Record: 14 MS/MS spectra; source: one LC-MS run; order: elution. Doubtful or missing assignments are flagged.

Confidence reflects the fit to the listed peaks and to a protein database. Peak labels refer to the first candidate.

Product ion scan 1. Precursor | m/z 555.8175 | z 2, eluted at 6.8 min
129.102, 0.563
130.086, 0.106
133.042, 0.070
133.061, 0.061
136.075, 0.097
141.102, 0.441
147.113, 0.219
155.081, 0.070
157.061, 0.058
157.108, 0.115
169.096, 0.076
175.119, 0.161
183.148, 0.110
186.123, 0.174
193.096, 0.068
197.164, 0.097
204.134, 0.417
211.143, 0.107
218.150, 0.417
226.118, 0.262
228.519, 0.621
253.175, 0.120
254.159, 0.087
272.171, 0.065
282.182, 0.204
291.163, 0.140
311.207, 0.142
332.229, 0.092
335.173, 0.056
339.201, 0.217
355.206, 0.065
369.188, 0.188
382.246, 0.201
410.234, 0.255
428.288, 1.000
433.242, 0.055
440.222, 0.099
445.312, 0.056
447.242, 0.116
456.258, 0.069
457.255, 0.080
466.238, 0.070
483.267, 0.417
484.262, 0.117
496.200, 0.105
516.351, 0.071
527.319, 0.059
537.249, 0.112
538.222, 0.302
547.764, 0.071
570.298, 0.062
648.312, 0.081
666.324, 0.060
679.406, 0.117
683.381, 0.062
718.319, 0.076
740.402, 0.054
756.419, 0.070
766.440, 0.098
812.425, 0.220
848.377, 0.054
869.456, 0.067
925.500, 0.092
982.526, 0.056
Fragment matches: 129.102 [y1-H2O], 130.086 [y1-NH3], 147.113 [y1], 218.150 [y2], 282.182 [b2-NH3], 355.206 [y3], 410.234 [b3-H2O], 447.242 [b7^2], 466.238 [y4-NH3], 483.267 [y4], 570.298 [y5], 683.381 [y6], 756.419 [b6], 812.425 [y7], 925.500 [y8]
Possible peptides:
1. K(+57.02)IEISQHAK | 55%
2. (+57.02)-KIEISQHAK | 20%
The fragments leave the site open.

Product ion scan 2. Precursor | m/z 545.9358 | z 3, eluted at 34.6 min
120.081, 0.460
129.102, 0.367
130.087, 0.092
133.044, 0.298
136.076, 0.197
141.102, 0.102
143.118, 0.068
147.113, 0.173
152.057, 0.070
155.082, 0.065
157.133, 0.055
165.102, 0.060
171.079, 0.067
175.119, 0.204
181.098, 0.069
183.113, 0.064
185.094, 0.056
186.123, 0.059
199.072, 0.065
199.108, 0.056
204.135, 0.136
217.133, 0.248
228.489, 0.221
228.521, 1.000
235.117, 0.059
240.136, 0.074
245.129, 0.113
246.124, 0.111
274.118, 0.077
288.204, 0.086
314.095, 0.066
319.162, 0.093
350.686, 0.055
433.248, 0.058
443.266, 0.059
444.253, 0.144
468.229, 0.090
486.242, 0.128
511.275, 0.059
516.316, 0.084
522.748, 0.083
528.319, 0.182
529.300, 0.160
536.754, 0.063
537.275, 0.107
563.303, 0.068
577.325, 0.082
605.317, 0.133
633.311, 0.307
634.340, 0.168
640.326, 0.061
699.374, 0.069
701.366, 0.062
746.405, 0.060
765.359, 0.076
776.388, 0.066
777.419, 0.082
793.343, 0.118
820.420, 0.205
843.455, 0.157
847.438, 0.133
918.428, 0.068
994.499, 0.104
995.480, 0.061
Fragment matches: 120.081 [imm F], 129.102 [y1-H2O], 130.087 [y1-NH3], 133.044 [imm C(cam)], 147.113 [y1], 319.162 [y2], 468.229 [b4-H2O], 486.242 [b4], 536.754 [b9-H2O^2], 605.317 [a5], 633.311 [b5], 746.405 [y6], 793.343 [b6], 843.455 [y7]
Possible peptides:
1. RNQSFC(+57.02)PTVNLD(+57.02)K | 75%

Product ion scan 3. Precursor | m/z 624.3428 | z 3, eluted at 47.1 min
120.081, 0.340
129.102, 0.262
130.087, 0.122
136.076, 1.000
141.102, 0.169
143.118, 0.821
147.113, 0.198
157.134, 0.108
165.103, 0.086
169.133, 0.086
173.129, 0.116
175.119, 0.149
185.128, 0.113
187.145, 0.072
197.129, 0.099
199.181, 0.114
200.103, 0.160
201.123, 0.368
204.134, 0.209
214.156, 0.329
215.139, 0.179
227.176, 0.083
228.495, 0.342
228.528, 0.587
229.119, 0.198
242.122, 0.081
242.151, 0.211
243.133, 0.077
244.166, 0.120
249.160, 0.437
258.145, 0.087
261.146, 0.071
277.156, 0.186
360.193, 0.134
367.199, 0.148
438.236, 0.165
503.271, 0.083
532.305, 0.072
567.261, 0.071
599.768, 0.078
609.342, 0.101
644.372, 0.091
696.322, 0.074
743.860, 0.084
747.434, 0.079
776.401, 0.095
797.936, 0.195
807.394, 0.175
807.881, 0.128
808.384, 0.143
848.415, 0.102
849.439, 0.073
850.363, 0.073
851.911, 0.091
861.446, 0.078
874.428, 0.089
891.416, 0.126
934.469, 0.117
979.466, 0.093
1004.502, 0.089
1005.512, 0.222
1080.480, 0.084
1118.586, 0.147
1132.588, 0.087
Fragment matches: 129.102 [y1-H2O], 130.087 [y1-NH3], 136.076 [imm Y], 147.113 [y1], 249.160 [a2], 258.145 [y2-H2O], 277.156 [b2], 503.271 [y8^2], 532.305 [y4], 609.342 [y10^2], 797.936 [y13^2], 1005.512 [y8], 1118.586 [y9]
Possible peptides:
1. YLYTLVITDKEK(+57.02)AEK | 30%

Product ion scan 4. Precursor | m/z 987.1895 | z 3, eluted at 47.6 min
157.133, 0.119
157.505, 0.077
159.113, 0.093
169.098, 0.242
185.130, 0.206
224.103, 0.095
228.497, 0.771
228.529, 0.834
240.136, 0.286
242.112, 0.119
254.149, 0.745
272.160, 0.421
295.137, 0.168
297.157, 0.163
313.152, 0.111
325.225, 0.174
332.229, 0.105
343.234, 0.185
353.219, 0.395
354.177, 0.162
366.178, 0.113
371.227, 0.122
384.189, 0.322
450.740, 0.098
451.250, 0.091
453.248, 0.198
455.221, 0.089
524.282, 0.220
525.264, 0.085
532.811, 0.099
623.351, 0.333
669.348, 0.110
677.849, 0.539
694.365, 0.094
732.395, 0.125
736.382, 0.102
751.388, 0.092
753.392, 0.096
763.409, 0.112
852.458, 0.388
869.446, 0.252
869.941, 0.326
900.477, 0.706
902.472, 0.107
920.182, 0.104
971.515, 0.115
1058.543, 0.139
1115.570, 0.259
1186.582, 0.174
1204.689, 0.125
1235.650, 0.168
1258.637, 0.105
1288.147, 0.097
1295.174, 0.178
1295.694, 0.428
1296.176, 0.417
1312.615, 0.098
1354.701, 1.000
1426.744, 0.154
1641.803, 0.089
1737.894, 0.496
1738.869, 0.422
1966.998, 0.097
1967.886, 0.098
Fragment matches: 157.133 [a2], 169.098 [internal-PA], 185.130 [b2], 224.103 [internal-PGS-H2O], 240.136 [internal-AAP], 242.112 [internal-PGS], 254.149 [b3-H2O], 272.160 [b3], 297.157 [internal-AAPG], 313.152 [internal-APGS], 332.229 [y2], 343.234 [a4], 353.219 [b4-H2O], 354.177 [internal-PAGGA], 371.227 [b4], 384.189 [internal-PGSAA], 450.740 [y8^2], 453.248 [internal-PAGGAV], 669.348 [y14-NH3^2], 677.849 [y14^2], 732.395 [y6], 869.446 [y19^2], 869.941 [y19^2 13C], 900.477 [y8], 971.515 [y9], 1058.543 [y10], 1115.570 [y11], 1204.689 [b15-H2O], 1295.174 [y30^2], 1354.701 [y14], 1737.894 [y19], 1966.998 [y22]
Possible peptides:
1. LASVPAGGAVAVSAAPGSAAPAAGSAPAAAEEK(+57.02)K | 35%

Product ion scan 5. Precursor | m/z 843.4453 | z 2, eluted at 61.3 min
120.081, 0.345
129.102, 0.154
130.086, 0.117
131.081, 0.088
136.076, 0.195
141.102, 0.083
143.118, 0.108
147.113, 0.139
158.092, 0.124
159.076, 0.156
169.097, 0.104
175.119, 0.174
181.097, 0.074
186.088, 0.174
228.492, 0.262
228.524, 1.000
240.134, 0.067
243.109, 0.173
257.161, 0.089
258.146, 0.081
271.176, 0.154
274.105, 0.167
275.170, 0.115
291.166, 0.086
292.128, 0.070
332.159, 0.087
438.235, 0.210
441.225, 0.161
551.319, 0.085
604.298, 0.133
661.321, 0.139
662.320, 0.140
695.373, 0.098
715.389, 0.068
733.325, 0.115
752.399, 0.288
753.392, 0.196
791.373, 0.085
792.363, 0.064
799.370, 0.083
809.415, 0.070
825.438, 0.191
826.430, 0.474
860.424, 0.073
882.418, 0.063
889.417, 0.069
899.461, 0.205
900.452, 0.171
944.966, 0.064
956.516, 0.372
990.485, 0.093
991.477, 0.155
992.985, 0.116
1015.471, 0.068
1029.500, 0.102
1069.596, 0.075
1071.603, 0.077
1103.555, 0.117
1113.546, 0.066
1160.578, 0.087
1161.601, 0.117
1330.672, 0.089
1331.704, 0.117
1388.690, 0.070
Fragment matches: -
Possible peptides: unknown

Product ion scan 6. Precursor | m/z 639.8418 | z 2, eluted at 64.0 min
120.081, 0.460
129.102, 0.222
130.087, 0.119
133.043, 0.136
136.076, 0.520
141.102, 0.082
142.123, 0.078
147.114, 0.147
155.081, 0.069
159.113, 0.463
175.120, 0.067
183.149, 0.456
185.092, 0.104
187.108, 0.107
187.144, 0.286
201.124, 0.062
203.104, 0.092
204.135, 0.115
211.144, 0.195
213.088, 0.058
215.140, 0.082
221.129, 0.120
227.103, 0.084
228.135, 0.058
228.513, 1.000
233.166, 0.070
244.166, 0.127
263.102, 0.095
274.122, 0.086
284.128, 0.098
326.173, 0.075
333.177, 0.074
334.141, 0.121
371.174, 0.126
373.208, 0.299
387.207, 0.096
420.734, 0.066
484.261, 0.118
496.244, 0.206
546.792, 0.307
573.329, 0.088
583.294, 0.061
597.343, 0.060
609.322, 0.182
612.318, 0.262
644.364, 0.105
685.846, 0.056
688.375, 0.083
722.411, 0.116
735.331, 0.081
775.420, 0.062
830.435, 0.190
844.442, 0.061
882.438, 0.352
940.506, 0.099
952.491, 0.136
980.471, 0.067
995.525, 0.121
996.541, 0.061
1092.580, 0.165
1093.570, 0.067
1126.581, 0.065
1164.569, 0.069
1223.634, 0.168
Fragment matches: 129.102 [y1-H2O], 130.087 [y1-NH3], 133.043 [imm C(cam)], 136.076 [imm Y], 147.114 [y1], 159.113 [a2], 187.108 [b2], 333.177 [y2], 371.174 [internal-PLC(+57.02)], 387.207 [internal-LC(+57.02)I], 484.261 [internal-PLC(+57.02)I], 496.244 [y3], 546.792 [y8^2], 597.343 [internal-PLC(+57.02)IL], 609.322 [y4], 722.411 [y5], 882.438 [y6], 995.525 [y7], 1092.580 [y8]
Possible peptides:
1. SVPLC(+57.02)ILYE(+57.02)K | 75%

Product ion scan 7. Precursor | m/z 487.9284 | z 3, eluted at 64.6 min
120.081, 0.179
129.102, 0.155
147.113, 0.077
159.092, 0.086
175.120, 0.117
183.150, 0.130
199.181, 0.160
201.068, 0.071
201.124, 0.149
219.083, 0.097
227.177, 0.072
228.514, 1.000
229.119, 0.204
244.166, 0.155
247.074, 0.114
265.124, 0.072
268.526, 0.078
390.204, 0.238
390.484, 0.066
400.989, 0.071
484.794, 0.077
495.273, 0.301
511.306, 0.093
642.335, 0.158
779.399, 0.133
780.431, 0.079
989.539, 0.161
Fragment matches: 129.102 [y1-H2O], 147.113 [y1], 219.083 [a2], 247.074 [b2], 390.204 [y6^2], 495.273 [y8^2], 511.306 [y4], 642.335 [y5], 779.399 [y6], 989.539 [y8]
Possible peptides:
1. MDLLPLHMGLH(+57.02)K | 60%
2. MDLLPLHM(+57.02)GLHK | 10%
The fragments leave the site open.

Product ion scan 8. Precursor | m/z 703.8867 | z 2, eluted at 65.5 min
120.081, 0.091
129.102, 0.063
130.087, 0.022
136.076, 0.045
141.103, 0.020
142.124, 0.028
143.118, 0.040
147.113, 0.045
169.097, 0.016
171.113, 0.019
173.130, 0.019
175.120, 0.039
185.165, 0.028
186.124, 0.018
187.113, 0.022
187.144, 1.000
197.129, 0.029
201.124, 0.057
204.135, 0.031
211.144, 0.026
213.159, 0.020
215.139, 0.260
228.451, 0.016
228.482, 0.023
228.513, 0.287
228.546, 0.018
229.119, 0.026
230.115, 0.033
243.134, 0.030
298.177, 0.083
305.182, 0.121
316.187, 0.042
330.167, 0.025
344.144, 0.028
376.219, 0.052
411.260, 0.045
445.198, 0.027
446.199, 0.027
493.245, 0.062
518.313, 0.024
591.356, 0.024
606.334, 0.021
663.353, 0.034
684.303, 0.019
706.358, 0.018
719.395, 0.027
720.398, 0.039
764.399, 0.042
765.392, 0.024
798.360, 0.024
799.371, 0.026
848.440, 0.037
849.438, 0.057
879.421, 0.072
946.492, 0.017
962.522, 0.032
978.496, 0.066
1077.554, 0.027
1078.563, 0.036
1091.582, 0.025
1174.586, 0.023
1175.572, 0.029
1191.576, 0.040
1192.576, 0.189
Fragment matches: 129.102 [y1-H2O], 130.087 [y1-NH3], 143.118 [internal-GI-CO], 147.113 [y1], 171.113 [internal-GI], 185.165 [internal-IV-CO], 187.144 [a2], 197.129 [b2-H2O], 213.159 [internal-IV], 215.139 [b2], 298.177 [b3-H2O], 316.187 [b3], 411.260 [b4-H2O], 493.245 [y4], 606.334 [y5], 663.353 [y6], 764.399 [y7], 879.421 [y8], 978.496 [y9], 1091.582 [y10]
Possible peptides:
1. TLTIVDTGIGM(+57.02)TK | 25%
2. TLTLVDTGIGM(+57.02)TK | 25%
3. TLTIVDTGIGMTK(+57.02) | 10%

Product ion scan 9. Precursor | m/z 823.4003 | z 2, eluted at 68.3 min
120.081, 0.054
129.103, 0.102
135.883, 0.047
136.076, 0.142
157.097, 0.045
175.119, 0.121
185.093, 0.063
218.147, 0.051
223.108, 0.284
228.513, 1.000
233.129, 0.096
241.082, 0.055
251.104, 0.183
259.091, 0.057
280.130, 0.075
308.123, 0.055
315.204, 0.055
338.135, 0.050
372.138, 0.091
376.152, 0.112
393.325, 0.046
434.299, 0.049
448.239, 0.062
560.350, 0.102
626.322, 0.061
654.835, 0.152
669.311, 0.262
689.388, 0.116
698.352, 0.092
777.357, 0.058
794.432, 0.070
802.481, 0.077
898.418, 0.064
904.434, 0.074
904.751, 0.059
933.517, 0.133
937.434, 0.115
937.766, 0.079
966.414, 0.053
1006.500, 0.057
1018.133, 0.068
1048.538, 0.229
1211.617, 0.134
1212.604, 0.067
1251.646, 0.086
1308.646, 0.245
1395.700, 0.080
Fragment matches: 129.103 [y1-H2O], 136.076 [imm Y], 223.108 [a2], 251.104 [b2], 338.135 [b3], 376.152 [internal-PYD], 654.835 [y10^2], 689.388 [y5], 698.352 [y11^2], 802.481 [y6], 933.517 [y7], 1048.538 [y8], 1211.617 [y9], 1308.646 [y10], 1395.700 [y11]
Possible peptides:
1. SYSPYDMLE(+57.02)SIRK | 25%
2. SYSPYDMLESIRK(+57.02) | 10%
The fragments leave the site open.

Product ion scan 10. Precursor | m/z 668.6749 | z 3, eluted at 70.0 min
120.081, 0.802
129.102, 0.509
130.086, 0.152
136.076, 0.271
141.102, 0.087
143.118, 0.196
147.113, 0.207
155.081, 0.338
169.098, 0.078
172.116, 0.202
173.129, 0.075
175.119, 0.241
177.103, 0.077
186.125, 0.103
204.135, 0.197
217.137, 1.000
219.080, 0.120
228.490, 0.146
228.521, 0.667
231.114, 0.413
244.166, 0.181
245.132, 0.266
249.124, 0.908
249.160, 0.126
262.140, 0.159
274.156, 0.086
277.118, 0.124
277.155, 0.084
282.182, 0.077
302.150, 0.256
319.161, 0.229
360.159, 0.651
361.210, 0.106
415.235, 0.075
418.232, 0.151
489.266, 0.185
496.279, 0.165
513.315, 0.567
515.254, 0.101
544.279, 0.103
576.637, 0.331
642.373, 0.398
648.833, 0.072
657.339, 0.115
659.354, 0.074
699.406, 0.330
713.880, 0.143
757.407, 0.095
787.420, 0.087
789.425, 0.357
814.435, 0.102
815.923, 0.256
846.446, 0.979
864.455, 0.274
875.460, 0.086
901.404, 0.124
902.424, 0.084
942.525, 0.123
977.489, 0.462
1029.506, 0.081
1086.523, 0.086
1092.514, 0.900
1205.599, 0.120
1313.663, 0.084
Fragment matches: 120.081 [imm F], 129.102 [y1-H2O], 130.086 [y1-NH3], 147.113 [y1], 245.132 [y4^2], 249.124 [a2], 277.118 [b2], 282.182 [internal-PLA], 302.150 [internal-FPG], 319.161 [y2], 415.235 [internal-PGFL], 418.232 [y3], 489.266 [y4], 544.279 [internal-PGFLE], 576.637 [y15^3], 648.833 [y11-NH3^2], 657.339 [y11^2], 699.406 [y6], 713.880 [y12^2], 787.420 [y13^2], 814.435 [y7], 815.923 [y14^2], 864.455 [y15^2], 942.525 [y8], 1313.663 [y11]
Possible peptides:
1. EFPGFLENQKDPLAVD(+57.02)K | 70%

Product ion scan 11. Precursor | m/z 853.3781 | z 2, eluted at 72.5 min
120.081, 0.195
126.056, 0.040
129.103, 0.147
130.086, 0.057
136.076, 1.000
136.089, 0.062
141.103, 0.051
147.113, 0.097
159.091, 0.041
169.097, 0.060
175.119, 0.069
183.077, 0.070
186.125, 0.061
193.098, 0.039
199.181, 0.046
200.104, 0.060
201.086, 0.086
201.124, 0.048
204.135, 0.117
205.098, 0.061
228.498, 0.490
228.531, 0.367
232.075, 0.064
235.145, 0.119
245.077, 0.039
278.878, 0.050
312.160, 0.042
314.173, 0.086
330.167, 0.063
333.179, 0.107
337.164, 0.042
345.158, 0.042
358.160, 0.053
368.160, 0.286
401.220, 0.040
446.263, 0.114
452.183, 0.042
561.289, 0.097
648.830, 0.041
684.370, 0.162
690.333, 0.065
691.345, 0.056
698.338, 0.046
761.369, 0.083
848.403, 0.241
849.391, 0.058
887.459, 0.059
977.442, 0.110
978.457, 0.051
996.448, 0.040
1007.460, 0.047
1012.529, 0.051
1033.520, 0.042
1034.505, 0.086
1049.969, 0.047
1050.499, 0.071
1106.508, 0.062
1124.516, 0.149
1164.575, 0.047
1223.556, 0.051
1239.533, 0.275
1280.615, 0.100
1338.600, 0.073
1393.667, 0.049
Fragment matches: 120.081 [imm F], 129.103 [y1-H2O], 130.086 [y1-NH3], 136.076 [imm Y], 147.113 [y1], 183.077 [internal-AE-H2O], 201.086 [internal-AE], 205.098 [b2], 245.077 [internal-ED], 333.179 [y2], 358.160 [internal-EDL], 368.160 [b3], 446.263 [y3], 561.289 [y4], 690.333 [y5], 761.369 [y6], 848.403 [y7], 977.442 [y8], 1106.508 [y9-H2O], 1124.516 [y9], 1239.533 [y10], 1338.600 [y11]
Possible peptides:
1. FGYVDFESAEDLE(+57.02)K | 75%

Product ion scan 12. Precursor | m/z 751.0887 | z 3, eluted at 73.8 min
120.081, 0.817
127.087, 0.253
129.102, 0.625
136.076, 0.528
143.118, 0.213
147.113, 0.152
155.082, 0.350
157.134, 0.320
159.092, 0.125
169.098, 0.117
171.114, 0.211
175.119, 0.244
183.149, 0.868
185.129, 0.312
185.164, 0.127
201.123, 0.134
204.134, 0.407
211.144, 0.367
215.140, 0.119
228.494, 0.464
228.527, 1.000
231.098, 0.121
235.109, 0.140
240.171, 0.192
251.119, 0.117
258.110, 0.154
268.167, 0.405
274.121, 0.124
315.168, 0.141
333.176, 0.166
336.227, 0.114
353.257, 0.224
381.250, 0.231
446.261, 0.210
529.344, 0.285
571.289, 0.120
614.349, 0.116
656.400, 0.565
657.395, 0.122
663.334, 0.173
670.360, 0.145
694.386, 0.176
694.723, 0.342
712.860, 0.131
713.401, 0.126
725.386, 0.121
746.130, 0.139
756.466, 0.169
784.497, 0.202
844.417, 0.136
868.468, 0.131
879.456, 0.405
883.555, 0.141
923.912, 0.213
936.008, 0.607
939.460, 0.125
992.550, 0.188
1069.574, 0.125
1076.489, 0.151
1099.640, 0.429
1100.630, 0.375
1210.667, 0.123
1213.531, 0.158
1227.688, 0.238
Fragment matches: 129.102 [y1-H2O], 143.118 [a2], 147.113 [y1], 171.114 [b2], 240.171 [a3], 268.167 [b3], 315.168 [y2-H2O], 333.176 [y2], 353.257 [a4], 381.250 [b4], 446.261 [y3], 614.349 [y10^2], 656.400 [y5], 694.386 [y18^3], 694.723 [y18^3 13C], 784.497 [y6], 879.456 [y15^2], 883.555 [y7], 936.008 [y16^2], 992.550 [y17^2], 1069.574 [y19^2], 1099.640 [y9], 1210.667 [y10-NH3], 1227.688 [y10]
Possible peptides:
1. IGPILDNSTLQSEVKPILE(+57.02)K | 70%

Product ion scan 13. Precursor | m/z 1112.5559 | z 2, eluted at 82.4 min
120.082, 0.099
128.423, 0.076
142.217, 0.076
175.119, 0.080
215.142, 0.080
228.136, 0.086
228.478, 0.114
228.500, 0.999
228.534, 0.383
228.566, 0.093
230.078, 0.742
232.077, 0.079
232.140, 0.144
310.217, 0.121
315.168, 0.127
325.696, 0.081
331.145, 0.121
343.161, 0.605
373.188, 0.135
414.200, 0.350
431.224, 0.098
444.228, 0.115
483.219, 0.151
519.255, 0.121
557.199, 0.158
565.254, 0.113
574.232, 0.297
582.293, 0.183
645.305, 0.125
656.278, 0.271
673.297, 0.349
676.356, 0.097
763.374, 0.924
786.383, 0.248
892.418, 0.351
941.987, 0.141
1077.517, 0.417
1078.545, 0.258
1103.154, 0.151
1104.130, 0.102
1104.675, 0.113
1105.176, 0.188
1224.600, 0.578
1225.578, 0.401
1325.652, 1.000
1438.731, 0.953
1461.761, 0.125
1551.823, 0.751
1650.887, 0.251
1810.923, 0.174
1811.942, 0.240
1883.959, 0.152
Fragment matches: 120.082 [imm F], 175.119 [y1], 228.136 [internal-NI], 230.078 [b2], 232.077 [internal-AC(+57.02)], 232.140 [y2], 315.168 [a3], 331.145 [internal-AC(+57.02)V], 343.161 [b3], 373.188 [internal-C(+57.02)VI], 414.200 [b4], 444.228 [y4-H2O], 519.255 [y5], 557.199 [b5-NH3], 574.232 [b5], 645.305 [a6], 656.278 [b6-NH3], 673.297 [b6], 763.374 [y7], 786.383 [b7], 892.418 [y8], 1224.600 [y10], 1325.652 [y11], 1438.731 [y12], 1461.761 [b12], 1551.823 [y13], 1650.887 [y14], 1810.923 [y15]
Possible peptides:
1. DNIAC(+57.02)VILTFK(+57.02)EPFGTEGR | 75%

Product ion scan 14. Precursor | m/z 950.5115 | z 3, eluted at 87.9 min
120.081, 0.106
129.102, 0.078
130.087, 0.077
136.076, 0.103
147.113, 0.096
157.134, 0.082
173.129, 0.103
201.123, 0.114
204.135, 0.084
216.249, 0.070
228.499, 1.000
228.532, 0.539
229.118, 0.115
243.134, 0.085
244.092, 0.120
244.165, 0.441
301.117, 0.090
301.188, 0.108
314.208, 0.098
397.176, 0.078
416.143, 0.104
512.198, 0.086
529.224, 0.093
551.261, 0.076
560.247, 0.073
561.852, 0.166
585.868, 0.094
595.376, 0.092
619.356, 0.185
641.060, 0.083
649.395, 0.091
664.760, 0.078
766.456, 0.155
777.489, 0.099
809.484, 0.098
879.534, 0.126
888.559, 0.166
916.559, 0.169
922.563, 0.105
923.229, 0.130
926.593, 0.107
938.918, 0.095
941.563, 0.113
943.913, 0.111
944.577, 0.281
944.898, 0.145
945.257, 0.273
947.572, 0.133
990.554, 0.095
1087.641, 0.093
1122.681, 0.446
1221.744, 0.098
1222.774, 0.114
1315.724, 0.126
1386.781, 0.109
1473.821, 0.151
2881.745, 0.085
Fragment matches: 129.102 [y1-H2O], 130.087 [y1-NH3], 147.113 [y1], 201.123 [a2], 229.118 [b2], 244.165 [y2], 314.208 [internal-LSL], 416.143 [internal-DGNE], 512.198 [b5-NH3], 529.224 [b5], 561.852 [y10^2], 595.376 [y6-NH3], 990.554 [y18^2], 1122.681 [y10], 1221.744 [y11]
Possible peptides:
1. LDGNELDLSLSDLNEVPVK(+57.02)ELAALPK | 25%
2. LDGNELDLSLSDLNEVPVKE(+57.02)LAALPK | 10%
The fragments leave the site open.

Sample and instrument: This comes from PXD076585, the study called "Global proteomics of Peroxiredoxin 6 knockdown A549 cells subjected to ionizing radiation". The sample comes from Homo sapiens. The study asks which proteome changes make Peroxiredoxin 6 (PRDX6) knockdown A549 lung cancer cells more sensitive to ionizing-radiation-induced cell death. Cells were given PRDX6 knockdown, 4 Gy ionizing radiation, or both, and profiled by global proteomics. Conditions of this sample: strain: A549; material: cells. Protease for the digest: trypsin. Instrument used: Orbitrap Exploris 480. Fragmentation used: HCD.